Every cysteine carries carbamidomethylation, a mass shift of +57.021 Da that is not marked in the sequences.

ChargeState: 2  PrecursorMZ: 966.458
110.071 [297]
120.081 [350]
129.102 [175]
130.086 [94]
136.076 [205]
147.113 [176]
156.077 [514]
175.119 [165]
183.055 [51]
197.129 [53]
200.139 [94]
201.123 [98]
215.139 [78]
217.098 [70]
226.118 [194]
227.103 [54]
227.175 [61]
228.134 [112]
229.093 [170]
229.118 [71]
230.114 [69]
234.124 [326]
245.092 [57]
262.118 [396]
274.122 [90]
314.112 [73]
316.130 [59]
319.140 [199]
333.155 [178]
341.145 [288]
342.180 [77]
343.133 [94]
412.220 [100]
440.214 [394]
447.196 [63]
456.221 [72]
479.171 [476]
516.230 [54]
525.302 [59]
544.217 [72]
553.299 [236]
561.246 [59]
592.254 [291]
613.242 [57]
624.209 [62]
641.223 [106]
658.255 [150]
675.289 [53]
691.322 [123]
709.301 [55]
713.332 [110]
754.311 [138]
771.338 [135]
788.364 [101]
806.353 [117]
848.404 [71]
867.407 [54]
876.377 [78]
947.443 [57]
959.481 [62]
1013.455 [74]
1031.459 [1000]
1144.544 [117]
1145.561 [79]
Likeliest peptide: NFANNNLLPQDVICYH (confidence 99%)
Molecular formula: C85H126N24O26S
Explained intensity: 77%
Backbone bonds with an ion: 13 of 15
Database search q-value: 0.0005
Neutral mass: 1930.901 Da
Residues the ladder does not order: N1-F2, P9-Q10
Assigned peaks:
m/z 156.08: y1
m/z 319.14: y2
m/z 479.17: y3
m/z 592.25: y4
m/z 691.32: y5
m/z 806.35: y6
m/z 1031.46: y8
m/z 516.23: y8^2
m/z 1144.54: y9
m/z 262.12: b2
m/z 333.16: b3
m/z 447.20: b4
m/z 561.25: b5
m/z 675.29: b6
m/z 788.36: b7
m/z 1013.46: y8-H2O
m/z 245.09: b2-NH3
m/z 316.13: b3-NH3
m/z 544.22: b5-NH3
m/z 658.26: b6-NH3
m/z 771.34: b7-NH3
m/z 234.12: a2
m/z 200.14: internal NL-CO
m/z 226.12: internal PQ
m/z 227.18: internal LL
m/z 228.13: internal NL
m/z 229.09: internal NN
m/z 274.12: internal IC
m/z 341.15: internal PQD
m/z 342.18: internal NNL
m/z 343.13: internal NNN
m/z 440.21: internal PQDV
m/z 456.22: internal NNNL
m/z 553.30: internal PQDVI
m/z 713.33: internal PQDVIC
m/z 110.07: imm. H
m/z 120.08: imm. F
m/z 136.08: imm. Y

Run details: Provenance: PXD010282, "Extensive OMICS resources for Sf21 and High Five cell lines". The study's record names Spodoptera frugiperda and Trichoplusia ni. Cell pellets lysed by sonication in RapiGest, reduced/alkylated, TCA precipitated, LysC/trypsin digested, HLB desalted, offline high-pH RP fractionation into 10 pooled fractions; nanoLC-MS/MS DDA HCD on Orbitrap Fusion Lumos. Sample conditions: strain: Sf21; material: cells; extract: tryptic peptides, high pH reversed-phase prefractionated; method: MaxQuant Andromeda peak list, HCD FTMS. Digestion enzyme: trypsin. Fragment peaks have been charge-reduced to 1+ wherever their charge could be determined.